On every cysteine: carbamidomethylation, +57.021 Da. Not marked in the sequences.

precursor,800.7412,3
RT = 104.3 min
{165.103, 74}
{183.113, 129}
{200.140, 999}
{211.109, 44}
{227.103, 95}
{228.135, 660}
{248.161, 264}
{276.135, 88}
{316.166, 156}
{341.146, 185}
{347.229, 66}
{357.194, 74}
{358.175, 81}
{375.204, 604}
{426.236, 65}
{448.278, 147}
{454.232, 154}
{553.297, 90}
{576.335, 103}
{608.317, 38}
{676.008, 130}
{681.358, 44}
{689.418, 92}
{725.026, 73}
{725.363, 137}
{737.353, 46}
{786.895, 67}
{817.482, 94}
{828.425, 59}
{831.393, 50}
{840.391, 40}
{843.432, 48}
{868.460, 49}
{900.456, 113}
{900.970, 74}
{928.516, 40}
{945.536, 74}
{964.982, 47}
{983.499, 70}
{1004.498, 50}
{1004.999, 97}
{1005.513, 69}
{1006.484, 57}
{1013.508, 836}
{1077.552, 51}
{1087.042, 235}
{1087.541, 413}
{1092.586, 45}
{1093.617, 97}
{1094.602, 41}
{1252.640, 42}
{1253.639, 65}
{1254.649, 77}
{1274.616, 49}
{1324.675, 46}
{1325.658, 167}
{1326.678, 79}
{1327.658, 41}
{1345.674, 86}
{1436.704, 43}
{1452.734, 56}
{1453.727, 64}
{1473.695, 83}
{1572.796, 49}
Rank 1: unidentified

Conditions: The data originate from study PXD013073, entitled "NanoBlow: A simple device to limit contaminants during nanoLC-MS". The material is from Mus musculus. Conditions of this sample: material: brain tryptic digest; dose: 100 ng peptide injected. The protein sample was treated with trypsin for digestion. Instrument: Q Exactive, HCD.